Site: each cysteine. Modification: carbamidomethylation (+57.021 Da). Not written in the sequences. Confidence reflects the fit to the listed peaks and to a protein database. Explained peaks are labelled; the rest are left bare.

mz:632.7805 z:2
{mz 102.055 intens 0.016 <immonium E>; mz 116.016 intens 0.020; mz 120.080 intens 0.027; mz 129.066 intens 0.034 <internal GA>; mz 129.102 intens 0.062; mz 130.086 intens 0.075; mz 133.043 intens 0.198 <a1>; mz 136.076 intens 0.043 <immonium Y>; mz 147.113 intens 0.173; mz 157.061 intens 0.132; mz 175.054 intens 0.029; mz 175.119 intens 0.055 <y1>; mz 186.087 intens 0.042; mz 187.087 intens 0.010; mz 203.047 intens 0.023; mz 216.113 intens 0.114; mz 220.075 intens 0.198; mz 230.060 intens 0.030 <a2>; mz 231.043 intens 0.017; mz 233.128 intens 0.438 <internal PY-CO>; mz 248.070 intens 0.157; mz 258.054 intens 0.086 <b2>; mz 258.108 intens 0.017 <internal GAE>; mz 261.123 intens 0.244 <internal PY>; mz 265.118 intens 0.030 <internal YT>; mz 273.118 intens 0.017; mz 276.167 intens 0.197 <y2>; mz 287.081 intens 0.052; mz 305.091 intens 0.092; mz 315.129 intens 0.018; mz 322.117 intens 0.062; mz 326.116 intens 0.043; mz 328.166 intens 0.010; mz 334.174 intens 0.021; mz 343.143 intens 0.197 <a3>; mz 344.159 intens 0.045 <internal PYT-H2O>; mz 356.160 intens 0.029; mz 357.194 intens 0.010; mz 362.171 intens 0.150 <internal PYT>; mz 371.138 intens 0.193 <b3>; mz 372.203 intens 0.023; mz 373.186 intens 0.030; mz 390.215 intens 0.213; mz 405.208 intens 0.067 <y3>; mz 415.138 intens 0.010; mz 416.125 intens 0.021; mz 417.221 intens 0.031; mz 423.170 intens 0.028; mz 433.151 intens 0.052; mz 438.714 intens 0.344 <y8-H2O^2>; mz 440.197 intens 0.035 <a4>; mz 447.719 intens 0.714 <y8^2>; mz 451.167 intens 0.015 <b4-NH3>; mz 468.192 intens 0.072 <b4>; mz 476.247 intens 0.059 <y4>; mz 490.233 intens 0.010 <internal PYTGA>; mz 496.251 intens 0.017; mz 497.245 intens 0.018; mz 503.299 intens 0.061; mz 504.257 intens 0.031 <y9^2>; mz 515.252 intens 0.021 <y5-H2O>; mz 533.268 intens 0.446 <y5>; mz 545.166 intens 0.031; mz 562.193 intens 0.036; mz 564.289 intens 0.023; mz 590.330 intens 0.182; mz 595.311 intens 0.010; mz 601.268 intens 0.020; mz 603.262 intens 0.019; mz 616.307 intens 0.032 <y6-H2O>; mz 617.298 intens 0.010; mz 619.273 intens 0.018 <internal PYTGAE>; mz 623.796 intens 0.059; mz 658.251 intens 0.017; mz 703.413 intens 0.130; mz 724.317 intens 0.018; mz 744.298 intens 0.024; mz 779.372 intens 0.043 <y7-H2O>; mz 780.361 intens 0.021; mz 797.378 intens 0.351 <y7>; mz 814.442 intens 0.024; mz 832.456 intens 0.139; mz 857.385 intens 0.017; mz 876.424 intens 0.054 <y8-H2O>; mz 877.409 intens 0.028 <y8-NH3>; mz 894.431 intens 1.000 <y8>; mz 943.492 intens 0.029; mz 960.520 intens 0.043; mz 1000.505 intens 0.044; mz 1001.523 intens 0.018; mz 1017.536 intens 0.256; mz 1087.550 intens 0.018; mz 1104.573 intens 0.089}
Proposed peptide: CN(-17.03)LPYTGAETR
P(correct): 90%
Modifications: ammonia loss on N2 | Molecular formula: C53H81N15O19S | Theoretical neutral mass: 1263.5554 Da | Error: -7.1 ppm | Share of listed intensity explained: 62% | Backbone bonds with an ion: 8 of 10 | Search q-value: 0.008 | Taxon: Homo sapiens | Observed mass: 1263.546 Da | Residues the ladder does not order: C1-N2, Y5-T6

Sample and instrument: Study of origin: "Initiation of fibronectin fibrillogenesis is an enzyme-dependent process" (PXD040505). In terms of species, the sample is from Homo sapiens. Proteins were subjected to digestion with trypsin. MS/MS fragmentation: HCD.